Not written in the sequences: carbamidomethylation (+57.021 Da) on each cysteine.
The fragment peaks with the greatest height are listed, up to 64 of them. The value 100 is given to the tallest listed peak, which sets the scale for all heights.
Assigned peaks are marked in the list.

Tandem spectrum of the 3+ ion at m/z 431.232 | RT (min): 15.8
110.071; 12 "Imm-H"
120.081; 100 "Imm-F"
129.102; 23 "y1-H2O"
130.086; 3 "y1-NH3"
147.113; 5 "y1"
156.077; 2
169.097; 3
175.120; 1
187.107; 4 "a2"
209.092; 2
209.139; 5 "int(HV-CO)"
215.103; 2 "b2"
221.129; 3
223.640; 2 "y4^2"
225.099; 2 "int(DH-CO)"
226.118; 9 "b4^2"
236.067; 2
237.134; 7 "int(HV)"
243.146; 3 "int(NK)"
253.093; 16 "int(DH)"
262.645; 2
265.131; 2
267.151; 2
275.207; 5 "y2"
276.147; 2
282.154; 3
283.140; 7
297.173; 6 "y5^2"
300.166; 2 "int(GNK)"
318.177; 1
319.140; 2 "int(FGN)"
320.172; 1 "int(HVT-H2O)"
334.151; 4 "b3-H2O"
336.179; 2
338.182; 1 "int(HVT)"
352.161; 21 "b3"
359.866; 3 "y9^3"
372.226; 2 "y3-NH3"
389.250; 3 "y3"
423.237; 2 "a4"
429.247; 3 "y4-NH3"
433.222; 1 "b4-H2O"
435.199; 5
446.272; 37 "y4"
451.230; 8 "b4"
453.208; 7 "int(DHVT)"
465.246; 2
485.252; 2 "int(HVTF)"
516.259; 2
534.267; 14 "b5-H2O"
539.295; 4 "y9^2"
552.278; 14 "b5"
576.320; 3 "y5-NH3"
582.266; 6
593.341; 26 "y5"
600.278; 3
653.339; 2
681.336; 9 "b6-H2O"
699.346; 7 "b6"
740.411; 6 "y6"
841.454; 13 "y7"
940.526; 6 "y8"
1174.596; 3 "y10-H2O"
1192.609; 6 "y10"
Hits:
* VDHVTFFGNKK [0.99]
Mods: none
Monoisotopic mass: 1290.6721 Da
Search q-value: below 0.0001
Protein match: glucan endo-1,3-beta-D-glucosidase (SMACR_03868, A0A8S8ZQ42)
Protein's organism: Sordaria macrospora
Precursor neutral mass: 1290.674 Da

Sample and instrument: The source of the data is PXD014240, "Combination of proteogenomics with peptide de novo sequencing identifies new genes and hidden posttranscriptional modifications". Source species: Sordaria macrospora. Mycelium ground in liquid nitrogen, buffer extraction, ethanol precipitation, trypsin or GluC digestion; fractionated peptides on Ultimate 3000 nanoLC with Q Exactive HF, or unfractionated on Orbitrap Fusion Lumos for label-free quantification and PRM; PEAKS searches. The protein sample was treated with trypsin for digestion.